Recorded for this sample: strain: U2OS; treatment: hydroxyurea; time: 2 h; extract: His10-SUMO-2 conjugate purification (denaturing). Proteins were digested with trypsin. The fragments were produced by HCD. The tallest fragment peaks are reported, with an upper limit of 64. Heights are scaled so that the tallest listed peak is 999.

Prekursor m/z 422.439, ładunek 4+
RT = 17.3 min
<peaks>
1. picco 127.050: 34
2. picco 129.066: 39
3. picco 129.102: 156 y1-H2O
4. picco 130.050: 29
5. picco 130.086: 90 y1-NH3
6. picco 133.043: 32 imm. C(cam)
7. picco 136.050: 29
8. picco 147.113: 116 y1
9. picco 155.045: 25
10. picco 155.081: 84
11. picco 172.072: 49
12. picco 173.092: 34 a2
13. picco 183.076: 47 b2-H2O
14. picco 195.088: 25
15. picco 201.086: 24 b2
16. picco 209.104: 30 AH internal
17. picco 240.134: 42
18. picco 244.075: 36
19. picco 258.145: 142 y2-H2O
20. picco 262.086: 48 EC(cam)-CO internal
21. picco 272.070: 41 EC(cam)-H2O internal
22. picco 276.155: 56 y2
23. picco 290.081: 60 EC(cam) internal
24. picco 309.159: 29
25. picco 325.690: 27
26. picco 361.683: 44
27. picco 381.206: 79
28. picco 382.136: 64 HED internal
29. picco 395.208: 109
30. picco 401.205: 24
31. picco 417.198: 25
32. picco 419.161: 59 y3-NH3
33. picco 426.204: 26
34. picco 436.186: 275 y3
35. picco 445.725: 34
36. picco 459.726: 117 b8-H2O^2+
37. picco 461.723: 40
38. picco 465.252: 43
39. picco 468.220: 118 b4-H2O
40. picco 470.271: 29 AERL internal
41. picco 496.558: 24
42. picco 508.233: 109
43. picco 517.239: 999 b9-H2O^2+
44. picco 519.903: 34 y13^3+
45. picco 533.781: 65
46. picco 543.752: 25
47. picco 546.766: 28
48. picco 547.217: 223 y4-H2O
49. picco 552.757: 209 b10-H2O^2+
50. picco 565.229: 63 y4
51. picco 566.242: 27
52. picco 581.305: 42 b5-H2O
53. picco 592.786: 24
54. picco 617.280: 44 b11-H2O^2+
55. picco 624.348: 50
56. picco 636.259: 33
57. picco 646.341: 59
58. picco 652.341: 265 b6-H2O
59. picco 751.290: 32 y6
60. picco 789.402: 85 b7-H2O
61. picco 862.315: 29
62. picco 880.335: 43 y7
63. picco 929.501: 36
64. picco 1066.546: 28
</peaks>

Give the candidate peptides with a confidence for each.
EAERLAHEDAEC(cam)EK (confidence 99%)

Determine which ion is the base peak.
The peak at m/z 517.239 is assigned to b9-H2O^2+, which represents the first 9 residues (EAERLAHED), charge 2+ after loss of water.

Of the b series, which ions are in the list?
b2.

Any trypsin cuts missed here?
1, after R4.

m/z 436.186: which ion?
The m/z 436.186 peak is y3, meaning the last 3 residues (CEK), charge 1+.